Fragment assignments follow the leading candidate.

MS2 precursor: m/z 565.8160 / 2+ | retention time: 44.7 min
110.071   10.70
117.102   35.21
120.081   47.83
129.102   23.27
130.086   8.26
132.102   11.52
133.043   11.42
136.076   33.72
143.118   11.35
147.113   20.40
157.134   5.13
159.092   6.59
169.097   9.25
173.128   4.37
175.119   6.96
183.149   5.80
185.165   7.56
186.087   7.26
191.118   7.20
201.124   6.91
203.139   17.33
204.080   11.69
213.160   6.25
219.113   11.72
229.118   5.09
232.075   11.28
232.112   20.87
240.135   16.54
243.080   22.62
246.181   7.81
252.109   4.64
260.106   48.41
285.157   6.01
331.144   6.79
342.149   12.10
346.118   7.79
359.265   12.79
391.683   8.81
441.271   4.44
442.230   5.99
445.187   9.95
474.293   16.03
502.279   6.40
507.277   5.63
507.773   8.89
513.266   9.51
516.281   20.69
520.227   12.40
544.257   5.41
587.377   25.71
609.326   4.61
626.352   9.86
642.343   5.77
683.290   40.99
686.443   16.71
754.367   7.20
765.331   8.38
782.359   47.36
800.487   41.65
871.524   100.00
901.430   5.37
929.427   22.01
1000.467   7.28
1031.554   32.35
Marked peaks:
147.113  y1+
246.181  y2+
359.265  y3+
474.293  y4+
587.377  y5+
686.443  y6+
800.487  y7+
871.524  y8+
1031.554  y9+
516.281  y9++
260.106  b2+
331.144  b3+
445.187  b4+
544.257  b5+
129.102  y1-H2O+
130.086  y1-NH3+
507.277  y9-H2O++
507.773  y9-NH3++
232.112  a2+
185.165  int VL-CO
186.087  int AN
201.124  int LD-CO
204.080  int C[+57.0215]A-CO
213.160  int VL
229.118  int LD
232.075  int C[+57.0215]A
285.157  int ANV
346.118  int C[+57.0215]AN
441.271  int VLDL
442.230  int NVLD
133.043  Imm-C(cam)
Best hit: VC[+57.0215]ANVLDLVK (99%)
PTMs: carbamidomethylation on C2 | Molecular formula: C49H87N13O15S | Intensity explained: 52% | Bond coverage: 9 of 9 | Observed mass: 1129.617 Da | Residues the ladder does not order: none

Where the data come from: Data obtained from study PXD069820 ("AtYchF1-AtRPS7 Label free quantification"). The sample analysed here came from Arabidopsis thaliana. Sample conditions: material: whole seedlings; time: 11 days old. Protein cleavage by trypsin. Instrument = Orbitrap Fusion Lumos; fragmentation = HCD.